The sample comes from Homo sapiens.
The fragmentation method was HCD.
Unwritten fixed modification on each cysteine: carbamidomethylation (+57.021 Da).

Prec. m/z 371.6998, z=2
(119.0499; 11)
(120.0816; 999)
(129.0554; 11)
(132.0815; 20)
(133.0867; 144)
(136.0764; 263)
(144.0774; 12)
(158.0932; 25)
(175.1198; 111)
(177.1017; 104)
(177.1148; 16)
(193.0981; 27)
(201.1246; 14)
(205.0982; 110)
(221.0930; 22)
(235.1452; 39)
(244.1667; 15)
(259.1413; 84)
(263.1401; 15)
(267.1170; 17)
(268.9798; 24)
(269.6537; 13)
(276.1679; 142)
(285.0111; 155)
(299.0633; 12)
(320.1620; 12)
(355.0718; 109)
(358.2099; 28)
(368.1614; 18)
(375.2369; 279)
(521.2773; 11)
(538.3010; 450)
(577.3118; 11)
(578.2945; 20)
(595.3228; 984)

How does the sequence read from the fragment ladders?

The precursor is at m/z 371.6998, its charge is 2+, and its neutral mass is 741.385 Da.

y ions read from the C-terminal end; the starting point is water plus a proton (19.018):
y1 175.1198: +156.1020 = R
y2 276.1679: +101.0481 = T
y3 375.2369: +99.0690 = V
y4 538.3010: +163.0641 = Y
y5 595.3228: +57.0218 = G
From the last y ion up to MH+: 147.07 = F

b ions, from the N-terminus, starting at a proton (1.007):
b2 205.0982: +204.0909 = a gap that could be F + G
b3 368.1614: +163.0632 = Y
Whole peptide (MH+, less water) minus the last b ion: 356.22 = a gap, left open

The peptide matched here is FGYVTR; its mass is calculated as 741.381 Da.

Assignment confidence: 0.99
Marked peaks:
- 120.0816: immonium F
- 136.0764: immonium Y
- 158.0932: y1-NH3
- 175.1198: y1
- 177.1017: a2
- 193.0981: internal GY-CO
- 201.1246: internal VT
- 205.0982: b2
- 221.0930: internal GY
- 235.1452: internal YV-CO
- 259.1413: y2-NH3
- 263.1401: internal YV
- 269.6537: y4^2
- 276.1679: y2
- 320.1620: internal GYV
- 358.2099: y3-NH3
- 368.1614: b3
- 375.2369: y3
- 521.2773: y4-NH3
- 538.3010: y4
- 577.3118: y5-H2O
- 578.2945: y5-NH3
- 595.3228: y5